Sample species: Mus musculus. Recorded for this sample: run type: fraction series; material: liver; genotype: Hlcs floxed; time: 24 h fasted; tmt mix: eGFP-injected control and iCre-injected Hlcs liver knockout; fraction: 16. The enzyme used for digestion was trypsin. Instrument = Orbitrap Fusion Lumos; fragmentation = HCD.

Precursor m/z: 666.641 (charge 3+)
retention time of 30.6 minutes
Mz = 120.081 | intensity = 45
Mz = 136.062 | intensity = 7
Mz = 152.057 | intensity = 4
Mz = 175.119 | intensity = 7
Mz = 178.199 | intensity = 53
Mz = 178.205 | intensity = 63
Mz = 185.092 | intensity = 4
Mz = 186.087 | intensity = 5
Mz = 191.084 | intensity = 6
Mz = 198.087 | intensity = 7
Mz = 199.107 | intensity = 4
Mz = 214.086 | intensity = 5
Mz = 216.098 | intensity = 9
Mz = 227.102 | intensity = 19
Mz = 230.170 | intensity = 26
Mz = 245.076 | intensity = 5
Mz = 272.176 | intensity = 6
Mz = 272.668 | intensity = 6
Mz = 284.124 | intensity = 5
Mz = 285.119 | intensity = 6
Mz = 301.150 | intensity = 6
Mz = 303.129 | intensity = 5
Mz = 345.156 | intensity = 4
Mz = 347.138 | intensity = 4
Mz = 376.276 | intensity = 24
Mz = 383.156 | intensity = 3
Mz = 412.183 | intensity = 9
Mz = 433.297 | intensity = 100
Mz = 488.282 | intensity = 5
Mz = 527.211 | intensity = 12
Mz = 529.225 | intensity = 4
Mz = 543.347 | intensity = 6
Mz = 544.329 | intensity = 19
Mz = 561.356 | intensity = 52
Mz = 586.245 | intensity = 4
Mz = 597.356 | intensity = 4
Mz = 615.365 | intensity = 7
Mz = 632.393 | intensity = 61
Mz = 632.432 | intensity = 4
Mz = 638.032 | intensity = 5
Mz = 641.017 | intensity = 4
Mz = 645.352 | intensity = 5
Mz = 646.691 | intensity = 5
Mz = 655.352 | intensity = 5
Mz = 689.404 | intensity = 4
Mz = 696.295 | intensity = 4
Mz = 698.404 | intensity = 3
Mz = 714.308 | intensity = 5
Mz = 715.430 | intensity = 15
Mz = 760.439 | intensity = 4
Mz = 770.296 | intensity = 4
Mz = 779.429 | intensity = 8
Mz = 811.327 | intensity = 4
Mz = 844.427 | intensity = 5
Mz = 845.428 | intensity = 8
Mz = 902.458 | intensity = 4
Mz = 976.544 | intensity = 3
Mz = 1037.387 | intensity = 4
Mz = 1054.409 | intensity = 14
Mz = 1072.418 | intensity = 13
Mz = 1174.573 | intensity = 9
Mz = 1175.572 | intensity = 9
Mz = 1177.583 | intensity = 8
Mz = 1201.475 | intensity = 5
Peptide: QSSPEGQDEGGFM(ox)AQGK(tmt)
Probability correct: 99%
Calculated mass: 1996.8999 Da | Share of listed intensity explained: 67% | Backbone bonds with an ion: 11 of 16 | Protein match: Paxillin (Pxn, Q8VI36) | Residues: 301-317 | Neutral mass: 1996.901 Da | Order not shown by the fragments: Q1-S2, P4-E5, D8-G11
Assigned peaks:
120.081 → Imm-F
185.092 → internal-SP
186.087 → internal-GQ
198.087 → b2-H2O
199.107 → internal-PE-CO
216.098 → b2
227.102 → internal-PE
230.170 → intact tag
245.076 → internal-DE
272.668 → y3-NH3^2
284.124 → internal-PEG
285.119 → b3-H2O
303.129 → b3
347.138 → internal-M(ox)AQ
376.276 → y1
383.156 → b4-NH3
412.183 → internal-PEGQ
433.297 → y2
527.211 → internal-PEGQD
529.225 → b5
543.347 → y3-H2O
544.329 → y3-NH3
561.356 → y3
586.245 → b6
615.365 → y4-NH3
632.393 → y4
696.295 → b7-H2O
714.308 → b7
715.430 → y5-CH4SO
779.429 → y5
811.327 → b8-H2O
976.544 → y8-CH4SO
1054.409 → b11-H2O
1072.418 → b11
1201.475 → b12-H2O